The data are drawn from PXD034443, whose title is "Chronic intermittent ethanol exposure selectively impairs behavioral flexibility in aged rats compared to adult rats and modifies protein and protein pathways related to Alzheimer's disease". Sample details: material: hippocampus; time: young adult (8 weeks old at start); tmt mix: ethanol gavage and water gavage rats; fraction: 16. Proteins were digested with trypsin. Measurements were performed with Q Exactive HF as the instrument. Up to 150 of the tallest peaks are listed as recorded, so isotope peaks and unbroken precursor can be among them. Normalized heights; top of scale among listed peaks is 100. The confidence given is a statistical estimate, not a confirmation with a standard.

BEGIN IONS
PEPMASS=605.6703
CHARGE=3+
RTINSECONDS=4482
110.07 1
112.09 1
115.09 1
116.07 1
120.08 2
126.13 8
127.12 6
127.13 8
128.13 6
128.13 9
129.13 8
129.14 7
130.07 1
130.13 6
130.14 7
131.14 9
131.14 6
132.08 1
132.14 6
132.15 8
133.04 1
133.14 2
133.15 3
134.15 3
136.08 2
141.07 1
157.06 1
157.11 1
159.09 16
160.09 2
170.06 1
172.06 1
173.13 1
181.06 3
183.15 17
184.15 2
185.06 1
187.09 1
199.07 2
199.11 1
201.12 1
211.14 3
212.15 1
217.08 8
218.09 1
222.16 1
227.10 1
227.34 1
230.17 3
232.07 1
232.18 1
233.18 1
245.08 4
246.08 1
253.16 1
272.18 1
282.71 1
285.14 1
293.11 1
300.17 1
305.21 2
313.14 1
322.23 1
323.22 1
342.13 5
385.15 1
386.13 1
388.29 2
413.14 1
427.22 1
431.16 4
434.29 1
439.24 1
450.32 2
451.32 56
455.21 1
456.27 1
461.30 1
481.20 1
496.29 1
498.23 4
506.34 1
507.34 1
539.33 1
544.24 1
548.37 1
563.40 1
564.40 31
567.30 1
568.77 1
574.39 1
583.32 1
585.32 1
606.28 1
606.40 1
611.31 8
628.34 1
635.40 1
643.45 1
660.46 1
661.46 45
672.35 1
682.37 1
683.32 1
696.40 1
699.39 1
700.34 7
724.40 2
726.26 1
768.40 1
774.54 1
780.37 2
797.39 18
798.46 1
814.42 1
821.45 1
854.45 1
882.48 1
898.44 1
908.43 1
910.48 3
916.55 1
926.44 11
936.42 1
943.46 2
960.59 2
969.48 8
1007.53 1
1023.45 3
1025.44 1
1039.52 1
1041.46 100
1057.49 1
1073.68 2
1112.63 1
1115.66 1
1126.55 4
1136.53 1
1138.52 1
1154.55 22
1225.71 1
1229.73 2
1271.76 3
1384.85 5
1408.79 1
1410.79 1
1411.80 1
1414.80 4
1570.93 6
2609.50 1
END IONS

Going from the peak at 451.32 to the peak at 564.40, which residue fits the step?
Delta = 113.08; match: leucine or isoleucine (L/I) (residue mass 113.08).

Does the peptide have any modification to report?
Yes, this peptide has a TMTpro tag on K12.

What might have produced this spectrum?
DEWLRPEDLPIK(tmtpro)
Certainty: very high, 99%

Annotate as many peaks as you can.
y1 at 451.32 | y2 at 564.40 | y2++ at 282.71 | y3 at 661.46 | y4 at 774.54 | y7 at 1115.66 | y8 at 1271.76 | y9 at 1384.85 | y10 at 1570.93 | b2 at 245.08 | b3 at 431.16 | b4 at 544.24 | b5 at 700.34 | b6 at 797.39 | b7 at 926.44 | b8 at 1041.46 | b9 at 1154.55 | y1-NH3 at 434.29 | y3-H2O at 643.45 | b3-H2O at 413.14 | b5-NH3 at 683.32 | b6-NH3 at 780.37 | b7-H2O at 908.43 | b7-NH3++ at 455.21 | b8-H2O at 1023.45 | b9-H2O at 1136.53 | b9-H2O++ at 568.77 | a2 at 217.08 | a5 at 672.35 | a7 at 898.44 | a9 at 1126.55 | internal LP-CO at 183.15 | internal PE-CO at 199.11 | internal LP at 211.14 | internal PE at 227.10 | internal WL-CO at 272.18 | internal WL at 300.17 | internal PED at 342.13 | internal WLR at 456.27 | internal LRPE at 496.29 | internal RPED at 498.23 | internal EWLR at 585.32 | imm. R-NH3 at 112.09 | imm. W at 159.09 | intact tag at 305.21 | tag reporter at 126.13 | tag reporter at 127.12 | tag reporter at 127.13 | tag reporter at 128.13 | tag reporter at 128.13 | tag reporter at 129.13 | tag reporter at 129.14 | tag reporter at 130.13 | tag reporter at 130.14 | tag reporter at 131.14 | tag reporter at 131.14 | tag reporter at 132.14 | tag reporter at 132.15 | tag reporter at 133.14 | tag reporter at 133.15 | tag reporter at 134.15 | imm. W iso1 at 160.09 | internal LP-CO iso1 at 184.15 | internal LP iso1 at 212.15 | a2 iso1 at 218.09 | b2 iso1 at 246.08

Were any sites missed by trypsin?
No missed cleavages.

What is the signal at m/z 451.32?
The ion observed at m/z 451.32 is y1. It represents the last residue (K), charge 1+.